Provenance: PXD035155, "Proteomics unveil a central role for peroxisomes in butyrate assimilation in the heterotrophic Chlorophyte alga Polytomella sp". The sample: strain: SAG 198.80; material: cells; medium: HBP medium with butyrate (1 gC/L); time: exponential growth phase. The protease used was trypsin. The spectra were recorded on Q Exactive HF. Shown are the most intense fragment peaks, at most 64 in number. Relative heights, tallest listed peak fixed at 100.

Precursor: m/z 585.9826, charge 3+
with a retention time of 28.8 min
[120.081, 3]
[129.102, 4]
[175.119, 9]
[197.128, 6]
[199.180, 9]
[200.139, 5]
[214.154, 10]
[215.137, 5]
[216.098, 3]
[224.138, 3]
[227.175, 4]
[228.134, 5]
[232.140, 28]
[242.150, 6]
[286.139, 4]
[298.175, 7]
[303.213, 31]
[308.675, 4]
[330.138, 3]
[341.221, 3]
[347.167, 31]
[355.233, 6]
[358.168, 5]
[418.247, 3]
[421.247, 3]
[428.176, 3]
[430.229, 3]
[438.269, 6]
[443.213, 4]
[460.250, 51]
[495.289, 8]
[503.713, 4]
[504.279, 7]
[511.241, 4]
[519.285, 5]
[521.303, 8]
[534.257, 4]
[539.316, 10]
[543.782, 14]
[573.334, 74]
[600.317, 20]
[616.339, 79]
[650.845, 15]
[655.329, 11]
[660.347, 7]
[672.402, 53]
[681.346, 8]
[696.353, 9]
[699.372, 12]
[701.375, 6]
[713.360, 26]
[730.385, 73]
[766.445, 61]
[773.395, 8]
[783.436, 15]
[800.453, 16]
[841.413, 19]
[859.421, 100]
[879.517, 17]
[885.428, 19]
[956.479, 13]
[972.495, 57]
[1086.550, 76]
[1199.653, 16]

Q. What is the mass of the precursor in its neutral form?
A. Take the m/z, subtract 1.00728, multiply what remains by 3, and you get 1754.926 Da.

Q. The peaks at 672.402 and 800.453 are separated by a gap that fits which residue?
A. The residue matching the gap of 128.051 is glutamine (Q), residue mass 128.059.

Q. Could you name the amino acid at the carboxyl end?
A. Arginine (R).

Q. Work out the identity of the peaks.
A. 175.119 y(1) +R; 232.140 y(2) +G; 347.167 y(3) +D; 460.250 y(4) +L; 573.334 y(5) +I; 672.402 y(6) +V; 800.453 y(7) +Q; 227.175 b(2) +LI; 355.233 b(3) +Q; 699.372 b(7); 885.428 b(9) +EG; 330.138 y(3)-NH3; 783.436 y(7)-NH3; 495.289 b(5)-H2O; 199.180 a(2); 286.139 internal LDG; 341.221 internal QVI

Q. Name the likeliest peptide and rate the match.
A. LIQSAADEGAQVILDGR, 0.99
Probably co-isolated: QLLTTLNIENPTDKR (3+), giving 242.150 b(2); 303.213 y(2); 519.285 y(4); 616.339 y(5); 730.385 y(6); 859.421 y(7); 1086.550 y(9)